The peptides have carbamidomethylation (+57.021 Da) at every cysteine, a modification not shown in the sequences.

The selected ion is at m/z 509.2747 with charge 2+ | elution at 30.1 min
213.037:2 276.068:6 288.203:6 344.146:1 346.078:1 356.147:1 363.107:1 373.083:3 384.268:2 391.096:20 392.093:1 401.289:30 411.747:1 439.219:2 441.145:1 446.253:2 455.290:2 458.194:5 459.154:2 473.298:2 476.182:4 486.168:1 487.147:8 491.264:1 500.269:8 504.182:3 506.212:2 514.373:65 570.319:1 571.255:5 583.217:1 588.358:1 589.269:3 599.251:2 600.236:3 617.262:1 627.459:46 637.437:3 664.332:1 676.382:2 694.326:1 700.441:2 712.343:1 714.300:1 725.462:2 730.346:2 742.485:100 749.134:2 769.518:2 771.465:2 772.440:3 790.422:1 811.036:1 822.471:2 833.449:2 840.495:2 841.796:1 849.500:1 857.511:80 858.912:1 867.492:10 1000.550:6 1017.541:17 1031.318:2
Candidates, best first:
#1 CDDLILLR 99%
Elemental formula: C43H76N12O14S | Calculated monoisotopic mass: 1016.5325 Da | Intensity explained: 82% | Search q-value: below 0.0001 | Residues whose order the peaks leave open: L7-R8
Assigned peaks: 276.068 (b2) | 288.203 (y2) | 344.146 (int. DDL) | 373.083 (b3-H2O) | 391.096 (b3) | 401.289 (y3) | 455.290 (int. DLIL) | 476.182 (a4) | 486.168 (b4-H2O) | 500.269 (prec-H2O++) | 504.182 (b4) | 514.373 (y4) | 589.269 (a5) | 599.251 (b5-H2O) | 617.262 (b5) | 627.459 (y5) | 712.343 (b6-H2O) | 725.462 (y6-NH3) | 730.346 (b6) | 742.485 (y6) | 840.495 (y7-NH3) | 857.511 (y7) | 1017.541 (prec)

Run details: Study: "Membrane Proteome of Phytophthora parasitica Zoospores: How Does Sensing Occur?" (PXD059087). Organism of origin: Phytophthora nicotianae. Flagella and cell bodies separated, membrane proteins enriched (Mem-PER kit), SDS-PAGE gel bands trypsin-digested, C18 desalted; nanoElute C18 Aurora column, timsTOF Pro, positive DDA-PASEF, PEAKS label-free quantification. Sample conditions: material: zoospore flagella membrane fraction; time: zoospore stage; medium: V8 liquid medium, then 2% water agar for 7 days, zoospores released in water; extract: membrane-enriched (Mem-PER), SDS-PAGE gel band in-gel tryptic digest. Proteolysis: trypsin. Source instrument: timsTOF Pro.